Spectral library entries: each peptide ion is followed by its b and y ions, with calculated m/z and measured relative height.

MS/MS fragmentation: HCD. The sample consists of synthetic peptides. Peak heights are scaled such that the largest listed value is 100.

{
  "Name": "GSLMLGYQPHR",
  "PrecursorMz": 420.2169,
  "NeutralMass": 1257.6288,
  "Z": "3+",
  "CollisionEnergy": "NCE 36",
  "mass_to_charge": [145.061, 175.119, 205.119, 258.145, 312.178, 350.680, 379.191, 409.231, 435.733, 537.289, 700.353, 757.374, 870.458, 1001.499],
  "h": [5, 42, 2, 7, 10, 1, 3, 100, 2, 16, 11, 62, 15, 1],
  "ann": ["b2", "y1", "y3^2", "b3", "y2", "y5^2", "y6^2", "y3", "y7^2", "y4", "y5", "y6", "y7", "y8"]
}

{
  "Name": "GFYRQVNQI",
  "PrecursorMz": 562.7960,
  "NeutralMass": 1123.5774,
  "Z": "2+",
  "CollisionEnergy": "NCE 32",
  "mass_to_charge": [132.102, 205.097, 260.160, 368.160, 374.203, 376.198, 433.219, 497.249, 524.262, 652.320, 751.389, 757.432, 865.432, 920.495, 993.490],
  "h": [14, 19, 12, 5, 7, 4, 7, 15, 24, 47, 81, 8, 100, 24, 28],
  "ann": ["y1", "b2", "y2", "b3", "y3", "b6^2", "b7^2", "b8^2", "b4", "b5", "b6", "y6", "b7", "y7", "b8"]
}

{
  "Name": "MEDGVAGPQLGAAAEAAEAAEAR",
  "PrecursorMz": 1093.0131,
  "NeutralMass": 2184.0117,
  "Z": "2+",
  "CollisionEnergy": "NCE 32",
  "mass_to_charge": [175.119, 246.156, 261.090, 375.199, 376.117, 433.139, 446.236, 517.273, 532.207, 603.244, 646.315, 660.266, 717.353, 763.384, 788.390, 791.895, 827.413, 885.377, 917.432, 988.469, 998.461, 1059.506, 1130.544, 1187.565, 1300.649, 1428.708, 1525.760, 1582.782, 1653.819],
  "h": [7, 15, 10, 4, 7, 14, 7, 18, 6, 4, 9, 4, 11, 14, 23, 3, 2, 4, 18, 30, 3, 36, 21, 100, 35, 5, 41, 57, 37],
  "ann": ["y1", "y2", "b2", "y3", "b3", "b4", "y4", "y5", "b5", "b6", "y6", "b7", "y7", "y16^2", "y8", "y17^2", "y18^2", "b9", "y9", "y10", "b10", "y11", "y12", "y13", "y14", "y15", "y16", "y17", "y18"]
}

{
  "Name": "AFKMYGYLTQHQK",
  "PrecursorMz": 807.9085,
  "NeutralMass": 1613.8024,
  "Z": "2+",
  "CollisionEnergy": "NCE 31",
  "mass_to_charge": [147.113, 219.113, 275.171, 347.208, 412.230, 478.248, 540.289, 641.337, 698.856, 734.856, 754.421, 772.390, 917.484, 974.505, 1137.569, 1268.609, 1340.646, 1396.704],
  "h": [58, 11, 15, 21, 57, 77, 9, 51, 55, 6, 26, 20, 16, 100, 94, 67, 13, 10],
  "ann": ["y1", "b2", "y2", "b3", "y3", "b4", "y4", "y5", "y11^2", "b12^2", "y6", "y12^2", "y7", "y8", "y9", "y10", "b11", "y11"]
}

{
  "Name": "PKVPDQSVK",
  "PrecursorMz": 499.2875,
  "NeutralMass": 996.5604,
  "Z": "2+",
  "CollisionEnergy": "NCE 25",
  "mass_to_charge": [147.113, 226.155, 325.223, 450.761, 461.272, 537.303, 673.352, 752.394, 772.420, 851.462, 900.515],
  "h": [5, 48, 55, 11, 9, 6, 100, 1, 60, 4, 6],
  "ann": ["y1", "b2", "b3", "y8^2", "y4", "b5", "y6", "b7", "y7", "b8", "y8"]
}

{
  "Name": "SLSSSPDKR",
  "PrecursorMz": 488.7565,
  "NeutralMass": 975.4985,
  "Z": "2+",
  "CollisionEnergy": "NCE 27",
  "mass_to_charge": [175.119, 201.123, 288.155, 301.666, 303.214, 345.182, 388.698, 445.241, 462.219, 515.294, 602.326, 674.299, 689.358, 776.390],
  "h": [8, 40, 8, 2, 36, 5, 52, 10, 5, 16, 13, 6, 22, 100],
  "ann": ["y1", "b2", "b3", "y5^2", "y2", "y6^2", "y7^2", "y8^2", "b5", "y4", "y5", "b7", "y6", "y7"]
}